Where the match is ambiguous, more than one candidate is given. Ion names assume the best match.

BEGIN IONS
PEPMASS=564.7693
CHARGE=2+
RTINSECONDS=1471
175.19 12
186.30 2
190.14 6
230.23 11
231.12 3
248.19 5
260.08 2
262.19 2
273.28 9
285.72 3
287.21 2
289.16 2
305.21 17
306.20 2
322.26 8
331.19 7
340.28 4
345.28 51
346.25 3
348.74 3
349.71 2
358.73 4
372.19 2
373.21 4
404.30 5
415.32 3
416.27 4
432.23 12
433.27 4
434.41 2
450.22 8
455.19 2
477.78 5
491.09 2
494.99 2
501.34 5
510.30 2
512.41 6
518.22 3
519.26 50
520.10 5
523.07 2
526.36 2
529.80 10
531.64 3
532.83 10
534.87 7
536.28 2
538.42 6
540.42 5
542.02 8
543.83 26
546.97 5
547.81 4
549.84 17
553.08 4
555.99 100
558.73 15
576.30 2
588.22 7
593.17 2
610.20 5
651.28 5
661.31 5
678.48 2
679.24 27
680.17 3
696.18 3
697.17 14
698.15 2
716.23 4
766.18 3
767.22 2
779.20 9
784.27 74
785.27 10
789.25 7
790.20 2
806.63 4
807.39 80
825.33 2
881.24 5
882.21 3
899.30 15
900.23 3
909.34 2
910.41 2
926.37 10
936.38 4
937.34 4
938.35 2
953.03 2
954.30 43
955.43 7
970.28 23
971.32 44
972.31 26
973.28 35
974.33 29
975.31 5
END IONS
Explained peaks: {"y1": 175.19, "y2": 322.26, "y3": 450.22, "y4": 610.20, "y5": 697.17, "y6": 784.27, "b1": 345.28, "b2": 432.23, "b3": 519.26, "b4": 679.24, "b5": 807.39, "b6": 954.30, "y2-NH3": 305.21, "b3-H2O": 501.34, "b4-H2O": 661.31, "b5-H2O": 789.25, "b6-H2O": 936.38, "a2": 404.30, "a6": 926.37, "precursor-H2O++": 555.99, "b3 M+1": 520.10, "b4 M+1": 680.17, "y5 M+1": 698.15, "y6 M+1": 785.27, "b6 M+1": 955.43}
Possible peptides: {"(tmt)-DSSC(cam)QFR": "firm"}
Bonds covered: 6 of 6
Source protein: Calmodulin-regulated spectrin-associated protein 3 (Camsap3, Q80VC9)
Protein positions: 1167-1173
Taxon: Mus musculus
Order not shown by the fragments: none

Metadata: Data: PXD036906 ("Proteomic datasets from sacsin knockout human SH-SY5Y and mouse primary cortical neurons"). The analysed material came from Mus musculus. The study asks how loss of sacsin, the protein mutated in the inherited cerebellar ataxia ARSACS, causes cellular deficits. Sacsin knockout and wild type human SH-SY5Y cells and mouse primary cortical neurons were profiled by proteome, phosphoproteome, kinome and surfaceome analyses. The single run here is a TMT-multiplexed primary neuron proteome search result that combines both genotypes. Proteolysis: trypsin. Fragmentation was carried out by CID. Fragment tolerance: 0.5 m/z.